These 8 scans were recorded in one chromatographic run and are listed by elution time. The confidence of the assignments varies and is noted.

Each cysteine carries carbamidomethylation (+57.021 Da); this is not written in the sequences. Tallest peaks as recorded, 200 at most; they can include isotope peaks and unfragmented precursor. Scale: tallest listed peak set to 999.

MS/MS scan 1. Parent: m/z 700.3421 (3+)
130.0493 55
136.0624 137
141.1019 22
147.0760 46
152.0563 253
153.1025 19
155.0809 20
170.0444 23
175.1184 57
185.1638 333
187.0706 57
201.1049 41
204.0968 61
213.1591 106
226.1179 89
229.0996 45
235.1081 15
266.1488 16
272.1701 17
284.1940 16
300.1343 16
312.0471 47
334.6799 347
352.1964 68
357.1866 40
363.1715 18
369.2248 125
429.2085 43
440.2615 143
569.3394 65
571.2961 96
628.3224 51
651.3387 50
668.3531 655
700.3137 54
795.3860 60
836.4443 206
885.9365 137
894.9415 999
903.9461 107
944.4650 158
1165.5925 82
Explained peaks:
- internal-PG, 155.0809
- y(1), 175.1184
- a(2), 185.1638
- internal-PM-28, 201.1049
- b(2), 213.1591
- internal-GPA, 226.1179
- internal-PM, 229.0996
- internal-PAP, 266.1488
- y(2), 272.1701
- b(3), 284.1940
- internal-APM, 300.1343
- y(6)^2, 334.6799
- y(3)-17, 352.1964
- internal-AER, 357.1866
- y(3), 369.2248
- y(4), 440.2615
- b(5), 569.3394
- y(5), 571.2961
- y(6), 668.3531
- y(8), 836.4443
- y(18)-98^2, 894.9415
- y(19)-98^2, 944.4650
- b(12)-98, 1165.5925
Match: IVAERPGTNS(ph)TGPAPMAPPR
Confidence: 55%
Alternatives: IVAERPGTNST(ph)GPAPMAPPR (30%); IVAERPGT(ph)NSTGPAPMAPPR (15%)
Same sequence; the site is what is uncertain.
Protein: Transcription intermediary factor 1-beta (TRIM28, Q13263); Observed mass: 2098.004 Da

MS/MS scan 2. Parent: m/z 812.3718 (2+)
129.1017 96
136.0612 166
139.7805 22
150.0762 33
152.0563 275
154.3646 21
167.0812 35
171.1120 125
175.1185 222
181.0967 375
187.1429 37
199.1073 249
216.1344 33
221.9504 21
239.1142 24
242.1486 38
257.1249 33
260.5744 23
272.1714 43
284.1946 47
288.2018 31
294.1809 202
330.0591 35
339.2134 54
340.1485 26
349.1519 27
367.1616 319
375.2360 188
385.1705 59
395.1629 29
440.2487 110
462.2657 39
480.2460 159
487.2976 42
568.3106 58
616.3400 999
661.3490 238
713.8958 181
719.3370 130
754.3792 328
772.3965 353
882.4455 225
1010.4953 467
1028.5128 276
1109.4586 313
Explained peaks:
- internal-PT-28, 171.1120
- y(1), 175.1185
- internal-PT-18, 181.0967
- internal-PT, 199.1073
- internal-IQ, 242.1486
- internal-QQ, 257.1249
- y(2), 288.2018
- b(4)-18, 367.1616
- y(3), 375.2360
- b(4), 385.1705
- internal-PTIQ, 440.2487
- y(4), 462.2657
- b(5)-18, 480.2460
- internal-PTIQQ, 568.3106
- y(6), 616.3400
- y(13)^2, 719.3370
- y(8)-98, 772.3965
- y(10)-98, 1028.5128
- y(10)-17, 1109.4586
Match: DAPTIQQSS(ph)PGSSLR
Confidence: 90%
Alternatives: DAPTIQQS(ph)SPGSSLR (10%)
Same sequence; the site is what is uncertain.
Modifications: phosphorylation on S9; Protein: Sialidase-3 (NEU3, Q9UQ49); Observed mass: 1622.729 Da

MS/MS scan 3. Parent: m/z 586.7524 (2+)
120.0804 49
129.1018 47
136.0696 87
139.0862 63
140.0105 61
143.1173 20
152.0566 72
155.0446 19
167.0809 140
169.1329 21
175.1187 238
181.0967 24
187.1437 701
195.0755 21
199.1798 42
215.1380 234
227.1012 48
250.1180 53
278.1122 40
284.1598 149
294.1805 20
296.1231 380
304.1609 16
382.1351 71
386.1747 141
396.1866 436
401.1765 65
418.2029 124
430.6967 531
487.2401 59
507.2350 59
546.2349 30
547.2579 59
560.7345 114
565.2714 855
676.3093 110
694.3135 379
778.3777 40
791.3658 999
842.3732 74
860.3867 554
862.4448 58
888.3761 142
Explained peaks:
- imm. F, 120.0804
- y(1), 175.1187
- a(2), 187.1437
- b(2), 215.1380
- internal-PE, 227.1012
- b(3)-98, 284.1598
- y(2), 304.1609
- b(3), 382.1351
- y(6)^2, 396.1866
- y(3)-17, 401.1765
- y(3), 418.2029
- y(7)-98^2, 430.6967
- y(8)-98^2, 487.2401
- y(4)-18, 547.2579
- y(4), 565.2714
- y(5)-18, 676.3093
- y(5), 694.3135
- y(6), 791.3658
- y(7)-98, 860.3867
Match: TLS(ph)PEFNER
Confidence: 99%
Modifications: phosphorylation on S3; Protein: Extended synaptotagmin-1 (ESYT1, Q9BSJ8); Observed mass: 1171.490 Da

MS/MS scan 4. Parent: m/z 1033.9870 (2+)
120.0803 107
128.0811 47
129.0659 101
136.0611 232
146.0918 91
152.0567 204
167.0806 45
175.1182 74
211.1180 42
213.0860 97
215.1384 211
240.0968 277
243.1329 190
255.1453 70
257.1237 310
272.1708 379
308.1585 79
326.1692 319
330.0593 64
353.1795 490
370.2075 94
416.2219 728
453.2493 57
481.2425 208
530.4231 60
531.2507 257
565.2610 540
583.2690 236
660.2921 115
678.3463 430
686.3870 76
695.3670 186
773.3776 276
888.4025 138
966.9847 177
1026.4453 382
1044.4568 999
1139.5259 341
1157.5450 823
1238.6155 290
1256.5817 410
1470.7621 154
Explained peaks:
- y(1), 175.1182
- internal-TL, 215.1384
- b(2)-17, 240.0968
- internal-LE, 243.1329
- y(2)-17, 255.1453
- b(2), 257.1237
- y(2), 272.1708
- b(3)-17, 353.1795
- b(3), 370.2075
- y(4), 416.2219
- b(4)-18, 481.2425
- y(5), 531.2507
- b(5)-17, 583.2690
- y(6), 660.2921
- b(6)-18, 695.3670
- y(7), 773.3776
- y(8), 888.4025
- y(10)-98, 1044.4568
- y(11)-98, 1157.5450
Match: QQLETLVLSS(ph)DLEDGSPR
Confidence: 55%
Alternatives: QQLETLVLS(ph)SDLEDGSPR (40%)
Same sequence; the site is what is uncertain.
Protein: Caspase recruitment domain-containing protein 9 (CARD9, Q9H257); Observed mass: 2065.959 Da

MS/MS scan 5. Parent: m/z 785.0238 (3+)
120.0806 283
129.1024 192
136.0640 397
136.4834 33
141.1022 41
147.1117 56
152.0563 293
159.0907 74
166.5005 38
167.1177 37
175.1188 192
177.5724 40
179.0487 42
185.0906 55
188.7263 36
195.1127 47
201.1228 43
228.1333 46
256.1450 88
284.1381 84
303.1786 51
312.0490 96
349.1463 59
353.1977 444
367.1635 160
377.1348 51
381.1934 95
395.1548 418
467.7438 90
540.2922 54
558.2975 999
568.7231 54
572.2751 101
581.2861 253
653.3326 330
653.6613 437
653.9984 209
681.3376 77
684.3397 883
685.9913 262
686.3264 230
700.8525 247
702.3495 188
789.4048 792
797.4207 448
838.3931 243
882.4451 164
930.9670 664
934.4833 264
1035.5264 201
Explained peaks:
- imm. W, 159.0907
- internal-PP-28, 167.1177
- y(1), 175.1188
- internal-PS, 185.0906
- internal-PP, 195.1127
- internal-PW-28, 256.1450
- internal-PW, 284.1381
- y(2), 303.1786
- a(4), 367.1635
- internal-PPW, 381.1934
- b(4), 395.1548
- y(9)-98^2, 467.7438
- y(5)-18, 540.2922
- y(5), 558.2975
- y(7)-98, 684.3397
- y(19)^3, 685.9913
- y(19)^3 isotope, 686.3264
- y(16)-98^2, 789.4048
- y(8)-98, 797.4207
- y(16)^2, 838.3931
- y(17)-98^2, 882.4451
- y(18)-98^2, 930.9670
- y(9)-98, 934.4833
- y(10)-98, 1035.5264
Match: (pyro)-QDAPPWGSGVELTHLGS(ph)PSAQR
Confidence: 90%
Modifications: cyclisation to pyroglutamate on the N-terminus and phosphorylation on S17; Protein: PH and SEC7 domain-containing protein 4 (PSD4, Q8NDX1); Observed mass: 2352.050 Da

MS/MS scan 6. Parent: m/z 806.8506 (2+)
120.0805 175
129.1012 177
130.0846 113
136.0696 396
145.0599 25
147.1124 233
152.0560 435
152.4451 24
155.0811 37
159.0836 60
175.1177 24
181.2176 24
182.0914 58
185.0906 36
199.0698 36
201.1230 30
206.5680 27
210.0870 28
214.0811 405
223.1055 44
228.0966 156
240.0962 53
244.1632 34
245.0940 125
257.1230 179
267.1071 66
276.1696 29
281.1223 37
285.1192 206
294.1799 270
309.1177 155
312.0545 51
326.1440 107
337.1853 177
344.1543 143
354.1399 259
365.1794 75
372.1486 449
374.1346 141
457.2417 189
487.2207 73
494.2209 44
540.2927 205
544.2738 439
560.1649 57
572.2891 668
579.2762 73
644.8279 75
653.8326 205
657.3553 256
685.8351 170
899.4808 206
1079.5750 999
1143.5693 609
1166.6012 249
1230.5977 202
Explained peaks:
- imm. F, 120.0805
- y(1)-18, 129.1012
- y(1)-17, 130.0846
- b(2), 145.0599
- y(1), 147.1124
- internal-SP, 185.0906
- internal-LS, 201.1230
- b(3)-98, 214.0811
- internal-PM(ox), 245.0940
- y(2)-18, 276.1696
- b(4)-98, 285.1192
- y(2), 294.1799
- b(3), 312.0545
- b(5)-98, 372.1486
- internal-PM(ox)E, 374.1346
- y(3), 457.2417
- internal-PM(ox)EL, 487.2207
- y(9)-64^2, 540.2927
- y(4), 544.2738
- y(9)^2, 572.2891
- y(5), 657.3553
- y(12)-98^2, 685.8351
- y(7), 899.4808
- y(9)-64, 1079.5750
- y(9), 1143.5693
- y(10)-64, 1166.6012
- y(10), 1230.5977
Match: SGS(ph)ASPM(ox)ELLSYFK
Confidence: 98%
Modifications: phosphorylation on S3 and oxidation on M7; Protein: Myeloperoxidase (MPO, P05164); Observed mass: 1611.687 Da

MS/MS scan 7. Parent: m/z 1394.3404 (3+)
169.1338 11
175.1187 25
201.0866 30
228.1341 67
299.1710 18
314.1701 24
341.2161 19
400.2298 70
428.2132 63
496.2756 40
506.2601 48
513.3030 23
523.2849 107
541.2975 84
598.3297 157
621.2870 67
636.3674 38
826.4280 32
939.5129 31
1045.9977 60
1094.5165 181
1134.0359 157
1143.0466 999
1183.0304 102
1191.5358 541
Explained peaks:
- y(1), 175.1187
- b(2), 201.0866
- internal-LN, 228.1341
- internal-ALN, 299.1710
- b(3), 314.1701
- internal-LNI, 341.2161
- y(3), 400.2298
- b(4), 428.2132
- internal-PPPVD, 506.2601
- a(5), 513.3030
- b(5)-18, 523.2849
- b(5), 541.2975
- y(5), 598.3297
- internal-PPPVDD, 621.2870
- b(6)-18, 636.3674
- b(8), 826.4280
- b(9), 939.5129
- y(19)-98^2, 1045.9977
- y(20)-98^2, 1094.5165
- y(21)-98^2, 1143.0466
- y(21)-18^2, 1183.0304
Match: EALNIIGDISTSTVSTPVPPPVDDTWLQSASSHS(ph)PTPQR
Confidence: 45%
Alternatives: EALNIIGDISTSTVSTPVPPPVDDTWLQSASS(ph)HSPTPQR (15%); EALNIIGDISTSTVSTPVPPPVDDTWLQSAS(ph)SHSPTPQR (15%); EALNIIGDISTSTVSTPVPPPVDDTWLQS(ph)ASSHSPTPQR (10%)
Same sequence; the site is what is uncertain.
Protein: Dynamin-2 (DNM2, P50570); Observed mass: 4179.999 Da

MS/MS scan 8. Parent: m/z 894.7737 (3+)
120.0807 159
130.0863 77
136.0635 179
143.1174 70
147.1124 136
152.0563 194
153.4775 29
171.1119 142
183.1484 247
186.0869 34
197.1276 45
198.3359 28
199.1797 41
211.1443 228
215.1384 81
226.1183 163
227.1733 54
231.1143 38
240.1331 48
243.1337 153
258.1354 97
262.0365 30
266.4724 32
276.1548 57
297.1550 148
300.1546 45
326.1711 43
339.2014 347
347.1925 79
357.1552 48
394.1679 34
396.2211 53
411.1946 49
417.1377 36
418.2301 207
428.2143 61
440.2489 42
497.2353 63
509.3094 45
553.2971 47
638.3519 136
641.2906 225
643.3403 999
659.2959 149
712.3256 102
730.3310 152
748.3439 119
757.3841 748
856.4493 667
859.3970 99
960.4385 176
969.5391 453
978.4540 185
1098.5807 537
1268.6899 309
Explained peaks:
- imm. F, 120.0807
- y(1)-17, 130.0863
- internal-VA-28, 143.1174
- y(1), 147.1124
- internal-VA, 171.1119
- internal-PL-28, 183.1484
- internal-QG, 186.0869
- internal-PL, 211.1443
- internal-LE-28, 215.1384
- internal-PQ, 226.1183
- internal-LE, 243.1337
- y(2), 276.1548
- internal-PQA, 297.1550
- internal-GLE, 300.1546
- internal-PLQ, 339.2014
- y(3), 347.1925
- internal-PLQG, 396.2211
- y(4), 418.2301
- internal-QGLE, 428.2143
- internal-PQAAE, 497.2353
- internal-PLQGL, 509.3094
- internal-PLQGLE, 638.3519
- y(6), 643.3403
- b(8)-18, 659.2959
- b(9)-18, 730.3310
- b(9), 748.3439
- y(7), 757.3841
- y(8), 856.4493
- y(9), 969.5391
- b(11)-98, 978.4540
- y(10), 1098.5807
- y(12), 1268.6899
Match: SSGTASSVAFT(ph)PLQGLEIVNPQAAEK
Confidence: 35%
Alternatives: S(ph)SGTASSVAFTPLQGLEIVNPQAAEK (25%); SS(ph)GTASSVAFTPLQGLEIVNPQAAEK (10%); SSGTAS(ph)SVAFTPLQGLEIVNPQAAEK (5%)
Same sequence; the site is what is uncertain.
Observed mass: 2681.299 Da

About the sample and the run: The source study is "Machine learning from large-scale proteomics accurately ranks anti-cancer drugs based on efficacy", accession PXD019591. The biological material was derived from Homo sapiens. Conditions of this sample: material: cancer cell line. Digestion was done with trypsin. The instrument was Q Exactive Plus.